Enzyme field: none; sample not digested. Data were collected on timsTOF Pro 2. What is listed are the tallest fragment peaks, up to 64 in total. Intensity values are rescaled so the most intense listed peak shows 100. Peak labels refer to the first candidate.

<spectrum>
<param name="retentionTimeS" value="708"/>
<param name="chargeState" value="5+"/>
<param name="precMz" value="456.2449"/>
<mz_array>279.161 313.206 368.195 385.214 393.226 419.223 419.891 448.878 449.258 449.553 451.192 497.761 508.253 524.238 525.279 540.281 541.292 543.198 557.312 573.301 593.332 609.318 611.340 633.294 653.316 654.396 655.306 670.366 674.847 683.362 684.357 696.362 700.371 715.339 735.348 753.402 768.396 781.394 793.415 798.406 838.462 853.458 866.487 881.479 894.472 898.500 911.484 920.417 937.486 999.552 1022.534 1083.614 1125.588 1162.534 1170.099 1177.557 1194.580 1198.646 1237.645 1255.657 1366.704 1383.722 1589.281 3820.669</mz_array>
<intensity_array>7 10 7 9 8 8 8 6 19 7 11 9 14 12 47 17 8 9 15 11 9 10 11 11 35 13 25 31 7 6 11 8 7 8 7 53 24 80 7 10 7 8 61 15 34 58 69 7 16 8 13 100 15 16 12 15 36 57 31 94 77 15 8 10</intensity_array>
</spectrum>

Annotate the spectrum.
557.312 (y4) | 279.161 (y4²⁺) | 898.500 (y7) | 1083.614 (y9) | 1198.646 (y10) | 1255.657 (y11) | 419.223 (y11³⁺) | 1383.722 (y12) | 313.206 (b2) | 525.279 (b4) | 781.394 (b6) | 894.472 (b7) | 1022.534 (b8) | 540.281 (b9²⁺) | 1194.580 (b10) | 655.306 (y5-NH3) | 768.396 (y6-NH3) | 881.479 (y7-NH3) | 1237.645 (y11-H2O) | 1366.704 (y12-NH3) | 683.362 (y12-H2O²⁺) | 508.253 (b4-NH3) | 1177.557 (b10-NH3) | 753.402 (a6) | 866.487 (a7) | 385.214 (int IDR)

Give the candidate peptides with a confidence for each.
RRPDQQLQGDGKIIDRRPE
Conf.: almost certain
Other contenders: none close

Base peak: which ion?
The annotation at m/z 1083.614 is y9, which stands for the last 9 residues (GKIIDRRPE), charge 1+.